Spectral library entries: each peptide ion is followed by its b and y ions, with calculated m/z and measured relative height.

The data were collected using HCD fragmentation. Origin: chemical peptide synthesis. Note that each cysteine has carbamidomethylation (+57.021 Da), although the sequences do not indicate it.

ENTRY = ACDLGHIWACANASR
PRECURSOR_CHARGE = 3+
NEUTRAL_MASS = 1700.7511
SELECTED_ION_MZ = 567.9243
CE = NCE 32
175.119;10 = y(1)
224.119;1 = y(4)++
232.075;45 = b(2)
259.638;1 = y(5)++
262.151;8 = y(2)
327.637;6 = b(6)++
333.188;15 = y(3)
339.653;9 = y(6)++
347.102;21 = b(3)
375.172;1 = y(7)++
384.179;2 = b(7)++
447.231;39 = y(4)
468.211;3 = y(8)++
477.219;9 = b(8)++
512.737;5 = b(9)++
517.208;1 = b(5)
518.268;53 = y(5)
524.753;1 = y(9)++
592.752;1 = b(10)++
593.283;19 = y(10)++
621.793;18 = y(11)++
654.266;16 = b(6)
678.299;67 = y(6)
735.849;54 = y(13)++
749.336;71 = y(7)
767.350;12 = b(7)
815.864;16 = y(14)++
935.415;100 = y(8)
953.430;9 = b(8)
1024.467;8 = b(9)
1048.499;37 = y(9)
1184.498;1 = b(10)
1185.558;2 = y(10)
1242.580;3 = y(11)
$$$$

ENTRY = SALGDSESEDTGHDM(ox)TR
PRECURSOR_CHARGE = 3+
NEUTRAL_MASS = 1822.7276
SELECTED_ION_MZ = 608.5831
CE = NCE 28
159.076;18 = b(2)
175.119;1 = y(1)
272.160;7 = b(3)
276.167;1 = y(2)
329.182;2 = b(4)
417.182;2 = y(7)++
423.202;2 = y(3)
444.209;1 = b(5)
474.696;1 = y(8)++
531.241;1 = b(6)
538.229;3 = y(4)
539.217;2 = y(9)++
582.733;11 = y(10)++
647.254;7 = y(11)++
690.770;22 = y(12)++
732.309;3 = y(6)
748.284;21 = y(13)++
776.794;100 = y(14)++
833.336;38 = y(15)++
868.855;1 = y(16)++
948.384;2 = y(8)
1077.427;2 = y(9)
1164.459;1 = y(10)
$$$$

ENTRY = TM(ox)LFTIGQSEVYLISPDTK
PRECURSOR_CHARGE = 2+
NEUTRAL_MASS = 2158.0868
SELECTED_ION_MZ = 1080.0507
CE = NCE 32
248.160;30 = y(2)
249.090;90 = b(2)
362.174;60 = b(3)
363.187;13 = y(3)
460.240;58 = y(4)
509.243;10 = b(4)
547.272;100 = y(5)
610.291;10 = b(5)
660.356;26 = y(6)
723.375;4 = b(6)
773.440;25 = y(7)
936.504;22 = y(8)
1035.572;9 = y(9)
1164.615;7 = y(10)
1251.647;15 = y(11)
1379.705;7 = y(12)
1436.727;51 = y(13)
1549.811;15 = y(14)
1650.859;18 = y(15)
1797.927;6 = y(16)
1911.011;3 = y(17)
$$$$

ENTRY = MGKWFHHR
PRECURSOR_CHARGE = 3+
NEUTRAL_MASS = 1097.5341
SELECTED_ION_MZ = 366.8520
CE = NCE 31
175.119;100 = y(1)
312.178;27 = y(2)
391.696;5 = y(5)++
449.237;21 = y(3)
455.743;6 = y(6)++
484.254;15 = y(7)++
596.305;33 = y(4)
782.385;23 = y(5)
$$$$

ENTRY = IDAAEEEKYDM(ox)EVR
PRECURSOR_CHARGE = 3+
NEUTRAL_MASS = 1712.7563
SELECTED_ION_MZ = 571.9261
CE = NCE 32
175.119;13 = y(1)
229.118;68 = b(2)
274.187;27 = y(2)
300.155;20 = b(3)
371.193;2 = b(4)
403.230;5 = y(3)
478.729;9 = y(7)++
543.250;11 = y(8)++
550.265;14 = y(4)
607.772;13 = y(9)++
665.292;19 = y(5)
672.293;30 = y(10)++
707.811;39 = y(11)++
743.330;80 = y(12)++
800.843;100 = y(13)++
828.356;36 = y(6)
956.451;18 = y(7)
1085.493;14 = y(8)
1214.536;9 = y(9)
1343.578;4 = y(10)
$$$$

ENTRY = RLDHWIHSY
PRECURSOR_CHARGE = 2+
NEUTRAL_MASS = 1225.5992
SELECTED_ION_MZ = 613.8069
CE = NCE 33
182.081;12 = y(1)
269.113;11 = y(2)
354.682;20 = b(5)++
385.219;42 = b(3)
406.172;41 = y(3)
411.224;8 = b(6)++
479.754;35 = b(7)++
519.256;5 = y(4)
522.278;31 = b(4)
523.270;27 = b(8)++
708.358;42 = b(5)
821.442;100 = b(6)
842.394;4 = y(6)
958.501;9 = b(7)
$$$$

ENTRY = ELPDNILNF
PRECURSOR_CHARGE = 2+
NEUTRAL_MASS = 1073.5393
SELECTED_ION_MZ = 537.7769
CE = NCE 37
166.086;100 = y(1)
243.134;12 = b(2)
280.129;24 = y(2)
569.257;14 = b(5)
682.341;15 = b(6)
$$$$

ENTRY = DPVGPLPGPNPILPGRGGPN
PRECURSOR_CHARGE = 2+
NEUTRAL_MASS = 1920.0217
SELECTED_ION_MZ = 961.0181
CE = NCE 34
213.087;17 = b(2)
230.114;6 = y(2)
287.135;1 = y(3)
312.155;16 = b(3)
344.156;1 = y(4)
369.177;21 = b(4)
466.230;10 = b(5)
489.280;6 = y(10)++
500.258;2 = y(5)
546.301;1 = y(11)++
557.279;5 = y(6)
579.314;40 = b(6)
594.828;7 = y(12)++
623.339;3 = y(13)++
654.332;100 = y(7)
671.865;77 = y(14)++
676.366;2 = b(7)
728.407;3 = y(15)++
733.388;5 = b(8)
767.416;23 = y(8)
776.933;3 = y(16)++
805.444;8 = y(17)++
854.978;1 = y(18)++
880.500;3 = y(9)
894.991;1 = b(19)++
903.505;1 = y(19)++
944.484;3 = b(10)
977.553;32 = y(10)
1091.596;3 = y(11)
1154.620;1 = b(12)
1188.648;9 = y(12)
1245.670;6 = y(13)
1267.704;2 = b(13)
1342.723;31 = y(14)
1455.807;1 = y(15)
1552.859;1 = y(16)
1609.881;1 = y(17)
$$$$

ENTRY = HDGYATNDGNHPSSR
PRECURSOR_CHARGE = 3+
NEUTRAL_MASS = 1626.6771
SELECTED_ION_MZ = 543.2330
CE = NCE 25
253.093;63 = b(2)
292.151;34 = y(5)++
377.683;56 = y(7)++
446.236;100 = y(4)
542.742;23 = y(10)++
578.260;27 = y(11)++
591.732;34 = b(11)++
688.303;81 = y(13)++
745.816;75 = y(14)++
754.359;24 = y(7)
874.333;27 = b(8)
1045.397;34 = b(10)
$$$$

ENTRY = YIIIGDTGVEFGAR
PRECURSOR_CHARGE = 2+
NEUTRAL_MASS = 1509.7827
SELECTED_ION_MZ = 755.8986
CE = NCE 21
175.119;1 = y(1)
246.156;1 = y(2)
277.155;59 = b(2)
303.178;4 = y(3)
390.239;65 = b(3)
450.246;6 = y(4)
503.323;21 = b(4)
560.344;6 = b(5)
561.283;8 = y(11)++
579.289;10 = y(5)
617.825;59 = y(12)++
674.367;3 = y(13)++
675.371;6 = b(6)
678.357;4 = y(6)
735.378;17 = y(7)
776.419;6 = b(7)
833.440;2 = b(8)
836.426;12 = y(8)
932.509;4 = b(9)
951.453;18 = y(9)
1008.474;100 = y(10)
1061.551;3 = b(10)
1121.559;59 = y(11)
1208.620;1 = b(11)
1234.643;29 = y(12)
$$$$